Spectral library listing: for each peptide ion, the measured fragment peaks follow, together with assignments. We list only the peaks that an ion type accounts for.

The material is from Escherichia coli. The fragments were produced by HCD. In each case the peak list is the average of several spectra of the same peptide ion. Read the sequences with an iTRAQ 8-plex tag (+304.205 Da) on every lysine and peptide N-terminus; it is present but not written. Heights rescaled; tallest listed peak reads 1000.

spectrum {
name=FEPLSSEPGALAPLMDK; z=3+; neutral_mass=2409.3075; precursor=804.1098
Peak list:
102.06 = 293 <Imm-E>; 104.05 = 87 <Imm-M>;
226.12 = 939 <int(PGA)>; 305.21 = 378 <whole tag>;
339.20 = 212 <int(PGAL)>; 451.32 = 883 <y(1)>;
452.28 = 304 <b(1)>; 454.27 = 275 <y(5) 2+>;
566.35 = 386 <y(2)>; 581.32 = 949 <b(2)>;
697.39 = 466 <y(3)>; 791.46 = 280 <b(4)>;
810.47 = 162 <y(4)>; 878.50 = 187 <b(5)>;
907.52 = 1000 <y(5)>; 947.52 = 147 <b(6)-H2O>;
978.56 = 196 <y(6)>; 1076.56 = 186 <b(7)-H2O>;
1094.57 = 850 <b(7)>; 1291.70 = 84 <a(10)>;
1319.69 = 237 <b(10)>
}
Estimated confidence: 99%

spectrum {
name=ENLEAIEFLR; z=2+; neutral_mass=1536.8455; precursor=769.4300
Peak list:
102.06 = 157 <Imm-E>; 158.09 = 149 <y(1)-NH3>;
175.12 = 1000 <y(1)>; 243.14 = 82 <int(LE)>;
271.18 = 165 <y(2)-NH3>; 288.20 = 104 <y(2)>;
305.21 = 191 <whole tag>; 314.17 = 83 <int(LEA)>;
406.26 = 96 <a(1)>; 418.25 = 98 <y(3)-NH3>;
434.25 = 625 <b(1)>; 435.27 = 402 <y(3)>;
548.30 = 323 <b(2)>; 564.32 = 135 <y(4)>;
633.39 = 90 <a(3)>; 661.38 = 165 <b(3)>;
677.40 = 96 <y(5)>; 748.44 = 333 <y(6)>;
760.43 = 108 <prec-H2O 2+>; 760.92 = 227 <prec-NH3 2+>;
790.42 = 245 <b(4)>; 791.42 = 112 <b(4) isotope>;
861.46 = 337 <b(5)>; 877.48 = 263 <y(7)>;
974.54 = 135 <b(6)>; 990.57 = 202 <y(8)>;
1103.59 = 251 <b(7)>; 1104.61 = 617 <y(9)>
}
Estimated confidence: 99%

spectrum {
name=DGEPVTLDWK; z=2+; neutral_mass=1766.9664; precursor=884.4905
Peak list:
159.09 = 214 <Imm-W>; 305.21 = 298 <whole tag>;
420.24 = 1000 <b(1)>; 451.32 = 405 <y(1)>;
477.26 = 233 <b(2)>; 526.29 = 77 <int(PVTLD)>;
578.31 = 279 <a(3)>; 579.32 = 82 <a(3) isotope>;
606.31 = 752 <b(3)>; 637.40 = 444 <y(2)>;
703.36 = 85 <b(4)>; 752.43 = 115 <y(3)>;
774.43 = 81 <a(5)>; 802.43 = 134 <b(5)>;
966.57 = 109 <y(5)>; 1113.58 = 68 <b(8)-H2O>;
1131.59 = 248 <b(8)>; 1162.69 = 229 <y(7)>;
1348.76 = 75 <y(9)>
}
Estimated confidence: 99%

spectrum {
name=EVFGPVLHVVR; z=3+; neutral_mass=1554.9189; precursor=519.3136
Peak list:
102.06 = 60 <Imm-E>; 110.07 = 670 <Imm-H>;
127.09 = 124 <int(GP-CO)>; 155.08 = 164 <int(GP)>;
169.14 = 323 <int(PV-CO)>; 175.12 = 378 <y(1)>;
197.13 = 217 <int(PV)>; 209.14 = 137 <int(HV-CO)>;
237.14 = 159 <int(HV)>; 251.15 = 146 <int(LH)>;
254.15 = 66 <int(GPV)>; 255.66 = 180 <y(4) 2+>;
274.19 = 119 <y(2)>; 305.21 = 166 <whole tag>;
312.21 = 56 <y(5) 2+>; 350.22 = 118 <int(VLH)>;
373.26 = 217 <y(3)>; 406.26 = 101 <a(1)>;
434.26 = 1000 <b(1)>; 493.29 = 66 <y(4)-NH3>;
505.33 = 126 <a(2)>; 510.32 = 401 <y(4)>;
515.32 = 55 <b(2)-H2O>; 533.33 = 496 <b(2)>;
623.40 = 361 <y(5)>; 680.40 = 94 <b(3)>;
722.47 = 138 <y(6)>; 737.42 = 323 <b(4)>;
819.53 = 143 <y(7)>; 876.55 = 190 <y(8)>
}
Estimated confidence: 99%